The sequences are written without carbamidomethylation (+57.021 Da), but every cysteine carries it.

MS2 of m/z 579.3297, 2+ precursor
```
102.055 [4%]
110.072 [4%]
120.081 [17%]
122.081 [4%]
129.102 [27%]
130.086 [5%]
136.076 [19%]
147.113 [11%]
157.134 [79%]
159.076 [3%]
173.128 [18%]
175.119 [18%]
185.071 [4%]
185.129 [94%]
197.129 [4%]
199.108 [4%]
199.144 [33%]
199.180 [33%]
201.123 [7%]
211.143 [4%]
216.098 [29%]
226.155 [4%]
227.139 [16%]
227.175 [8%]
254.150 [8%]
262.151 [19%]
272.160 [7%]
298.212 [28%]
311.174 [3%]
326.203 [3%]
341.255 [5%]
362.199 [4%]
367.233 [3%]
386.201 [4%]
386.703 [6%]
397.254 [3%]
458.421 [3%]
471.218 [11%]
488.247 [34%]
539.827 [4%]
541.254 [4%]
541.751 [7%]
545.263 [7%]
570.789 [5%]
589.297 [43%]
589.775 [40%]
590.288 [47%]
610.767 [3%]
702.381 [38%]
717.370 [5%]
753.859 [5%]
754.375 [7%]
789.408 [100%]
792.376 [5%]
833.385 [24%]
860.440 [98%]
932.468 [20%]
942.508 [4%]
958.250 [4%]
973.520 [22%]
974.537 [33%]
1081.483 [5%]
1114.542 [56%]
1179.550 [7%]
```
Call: AILASITPESR, probability 0.99
Modified residues: none
Molecular formula: C50H88N14O17
Monoisotopic mass: 1156.6452 Da
Precursor mass error: -0.3 ppm
Intensity explained: 58%
Bond coverage: 8 of 10
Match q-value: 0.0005
Peak identities: E immonium 102.055, a2 157.134, AS internal 159.076, SI-CO internal 173.128, y1 175.119, b2 185.129, TP internal 199.108, IL-CO internal 199.180, SI internal 201.123, IL internal 227.175, LAS-H2O internal 254.150, y2 262.151, LAS internal 272.160, b3 298.212, y7-H2O^2+ 386.201, y4-NH3 471.218, y4 488.247, y5 589.297, y6 702.381, y7 789.408, y8 860.440, y9 973.520

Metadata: Organism of origin: Drosophila melanogaster. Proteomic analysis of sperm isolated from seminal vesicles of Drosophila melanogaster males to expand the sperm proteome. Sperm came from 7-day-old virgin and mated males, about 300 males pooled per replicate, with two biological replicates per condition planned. Sample conditions: strain: w1118; material: sperm from seminal vesicles; time: 7 days old; medium: cornmeal medium. Digestion: trypsin. Spectra from Q Exactive.